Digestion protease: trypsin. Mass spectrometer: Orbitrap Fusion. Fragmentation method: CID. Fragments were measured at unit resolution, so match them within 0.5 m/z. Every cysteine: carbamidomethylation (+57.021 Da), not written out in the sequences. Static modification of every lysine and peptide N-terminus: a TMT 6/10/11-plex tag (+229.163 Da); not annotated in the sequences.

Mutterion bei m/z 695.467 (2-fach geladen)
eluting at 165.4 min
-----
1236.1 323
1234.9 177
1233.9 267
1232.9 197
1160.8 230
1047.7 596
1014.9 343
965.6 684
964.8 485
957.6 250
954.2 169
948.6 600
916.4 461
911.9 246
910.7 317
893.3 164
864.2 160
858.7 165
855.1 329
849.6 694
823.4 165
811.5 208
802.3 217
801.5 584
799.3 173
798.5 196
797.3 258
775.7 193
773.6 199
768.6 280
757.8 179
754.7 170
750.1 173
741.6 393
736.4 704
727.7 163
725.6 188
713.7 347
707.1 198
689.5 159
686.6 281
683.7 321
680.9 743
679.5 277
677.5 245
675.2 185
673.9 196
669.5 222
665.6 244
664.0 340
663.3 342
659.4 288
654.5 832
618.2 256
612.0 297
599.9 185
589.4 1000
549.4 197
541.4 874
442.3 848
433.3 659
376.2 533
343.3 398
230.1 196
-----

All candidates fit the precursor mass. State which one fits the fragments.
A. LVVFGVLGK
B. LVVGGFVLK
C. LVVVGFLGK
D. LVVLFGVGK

LVVLFGVGK, option D. Matching b and y ions: 10 for A, 9 for B, 11 for C and 15 for D.

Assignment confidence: 0.99
Assigned peaks: 589.4 y_4, 541.4 b_3, 442.3 b_2, 654.5 b_4, 736.4 y_5, 849.6 y_6, 433.3 y_2, 948.6 y_7, 1047.7 y_8, 801.5 b_5, 376.2 y_1, 343.3 b_1, 686.6 p-H2O²⁺, 957.6 b_7, 773.6 a_5, 858.7 b_6